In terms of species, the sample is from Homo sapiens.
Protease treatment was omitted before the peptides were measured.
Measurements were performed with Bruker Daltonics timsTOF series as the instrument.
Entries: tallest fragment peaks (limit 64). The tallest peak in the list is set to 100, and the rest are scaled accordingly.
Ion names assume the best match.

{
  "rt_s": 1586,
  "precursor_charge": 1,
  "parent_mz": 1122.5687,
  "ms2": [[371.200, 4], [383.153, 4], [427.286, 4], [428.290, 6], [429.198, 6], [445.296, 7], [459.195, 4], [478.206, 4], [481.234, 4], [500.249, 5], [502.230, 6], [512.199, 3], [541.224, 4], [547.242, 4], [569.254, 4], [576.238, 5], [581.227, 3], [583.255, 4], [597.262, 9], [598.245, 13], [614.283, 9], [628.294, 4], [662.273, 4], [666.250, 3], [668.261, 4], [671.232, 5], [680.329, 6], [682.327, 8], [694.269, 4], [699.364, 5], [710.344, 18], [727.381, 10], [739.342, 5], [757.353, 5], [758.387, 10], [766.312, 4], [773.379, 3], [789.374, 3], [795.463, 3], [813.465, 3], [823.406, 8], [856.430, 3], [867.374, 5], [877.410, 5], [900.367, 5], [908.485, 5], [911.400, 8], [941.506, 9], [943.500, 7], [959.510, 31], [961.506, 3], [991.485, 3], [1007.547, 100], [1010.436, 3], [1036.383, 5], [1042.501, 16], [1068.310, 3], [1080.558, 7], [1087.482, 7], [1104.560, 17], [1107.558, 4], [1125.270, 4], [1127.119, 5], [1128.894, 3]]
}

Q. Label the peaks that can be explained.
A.
b3+: 371.200
b4+: 500.249
b5-NH3+: 597.262
b5+: 614.283
b6-NH3+: 710.344
b6+: 727.381
b7-NH3+: 823.406
y7+: 908.485
b8+: 941.506
y8+: 1007.547
precursor-H2O+: 1104.560

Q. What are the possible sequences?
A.
1) DVRENIITY - 0.99

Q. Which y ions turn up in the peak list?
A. y7 and y8.

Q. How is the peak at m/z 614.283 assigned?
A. The peak at m/z 614.283 is assigned to b5+, which represents the first 5 residues (DVREN), charge 1+.